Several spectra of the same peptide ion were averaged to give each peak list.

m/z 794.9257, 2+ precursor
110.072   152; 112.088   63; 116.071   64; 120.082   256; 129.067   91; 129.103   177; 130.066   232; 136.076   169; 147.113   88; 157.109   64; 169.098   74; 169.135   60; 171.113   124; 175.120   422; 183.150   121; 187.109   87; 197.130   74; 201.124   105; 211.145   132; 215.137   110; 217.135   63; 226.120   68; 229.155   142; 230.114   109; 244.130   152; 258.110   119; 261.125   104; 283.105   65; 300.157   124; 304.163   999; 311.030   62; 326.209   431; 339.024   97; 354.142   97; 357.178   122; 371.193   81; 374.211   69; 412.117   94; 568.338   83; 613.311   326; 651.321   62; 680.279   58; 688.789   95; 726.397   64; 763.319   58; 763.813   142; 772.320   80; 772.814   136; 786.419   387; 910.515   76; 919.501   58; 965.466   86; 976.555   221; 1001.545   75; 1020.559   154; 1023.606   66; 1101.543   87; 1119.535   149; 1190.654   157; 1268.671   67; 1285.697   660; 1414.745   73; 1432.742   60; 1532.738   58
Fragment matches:
immonium R-17	112.09
immonium F	120.08
y1-18	157.11
y1	175.12
internal AAD	258.11
internal ADI	300.16
y2	304.16
internal AADI	371.19
b6	613.31
b7	726.40
prec-17(2+)	786.42
b9	910.52
y8	976.56
b10	1023.61
b12-17	1268.67
b12	1285.70
b13	1414.75
y13	1432.74
Putative IDs: {"RAQAADILALFDER": "almost certain"}
Molecular formula: C69H113N21O22
Calculated monoisotopic mass: 1587.8369 Da
Share of listed intensity explained: 45%
Organism: Escherichia coli
Residues the ladder does not order: A2-D6, L8-A9, F11-D12

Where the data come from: Species of origin: Escherichia coli. Fragmented using HCD.